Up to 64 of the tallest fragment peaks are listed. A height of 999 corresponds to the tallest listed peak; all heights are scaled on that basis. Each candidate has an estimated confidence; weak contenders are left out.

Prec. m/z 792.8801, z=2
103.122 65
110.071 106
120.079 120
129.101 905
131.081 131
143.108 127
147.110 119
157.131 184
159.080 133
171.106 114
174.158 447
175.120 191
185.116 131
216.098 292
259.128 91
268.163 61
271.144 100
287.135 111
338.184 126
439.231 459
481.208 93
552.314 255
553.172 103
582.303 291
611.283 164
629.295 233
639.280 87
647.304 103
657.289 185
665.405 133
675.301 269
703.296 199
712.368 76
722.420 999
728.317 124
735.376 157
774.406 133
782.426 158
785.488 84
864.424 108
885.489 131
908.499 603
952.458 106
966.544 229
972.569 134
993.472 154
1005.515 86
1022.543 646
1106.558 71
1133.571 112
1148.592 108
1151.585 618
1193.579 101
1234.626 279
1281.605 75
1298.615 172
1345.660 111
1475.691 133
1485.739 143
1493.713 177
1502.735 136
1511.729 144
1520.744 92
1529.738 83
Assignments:
175.120  y1 +R
338.184  y2 +Y
439.231  y3 +T
552.314  y4 +I
665.405  y5 +L
722.420  y6 +G
908.499  y7 +W
1022.543  y8 +N
1151.585  y9 +E
1298.615  y10 +M[Oxidation]
216.098  b3 +SAG
287.135  b4 +A
1005.515  y8-NH3
1133.571  y9-H2O
1234.626  y10-CH4SO
1281.605  y10-NH3
131.081  a2
Sequences that fit:
1) SAGAM[Oxidation]ENWGLITYR, probability 99%
Formula: C69H105N19O22S | Intensity explained: 42% | Backbone bonds with an ion: 11 of 13 | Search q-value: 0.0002 | Order taken from the database: S1-G3

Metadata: Digestion was done with trypsin.